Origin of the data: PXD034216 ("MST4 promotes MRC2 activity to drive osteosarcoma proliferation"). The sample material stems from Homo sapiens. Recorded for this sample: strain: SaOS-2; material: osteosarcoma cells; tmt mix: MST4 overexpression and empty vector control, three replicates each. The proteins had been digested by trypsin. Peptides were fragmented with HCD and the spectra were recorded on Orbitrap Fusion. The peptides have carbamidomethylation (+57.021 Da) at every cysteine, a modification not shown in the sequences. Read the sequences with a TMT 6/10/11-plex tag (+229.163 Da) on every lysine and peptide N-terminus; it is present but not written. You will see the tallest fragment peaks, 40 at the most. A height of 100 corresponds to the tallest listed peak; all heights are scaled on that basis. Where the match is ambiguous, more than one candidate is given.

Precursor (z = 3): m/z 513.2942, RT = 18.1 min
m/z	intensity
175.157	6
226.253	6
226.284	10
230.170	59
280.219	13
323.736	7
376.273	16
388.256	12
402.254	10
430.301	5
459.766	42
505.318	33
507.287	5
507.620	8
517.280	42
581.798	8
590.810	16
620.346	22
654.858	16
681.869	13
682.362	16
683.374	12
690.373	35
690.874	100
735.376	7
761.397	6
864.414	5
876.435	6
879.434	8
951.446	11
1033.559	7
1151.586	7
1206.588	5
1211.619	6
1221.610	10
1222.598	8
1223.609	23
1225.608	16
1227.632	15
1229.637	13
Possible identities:
  KSEDDEK	secure, 99%
Precursor mass error: +0.2 ppm; Bond coverage: 6 of 6; Taxon: Homo sapiens; Measured neutral mass: 1536.861 Da
Peak annotations: cleaved tag (230.170), b5 2+ (517.280), b4 2+ (459.766), y2 (505.318), y3 (620.346), y1 (376.273), y6 (951.446), b3 2+ (402.254), b6 2+ (581.798), prec-NH3 3+ (507.620), y4 (735.376), b5 (1033.559), prec-H2O 3+ (507.287), y5 (864.414)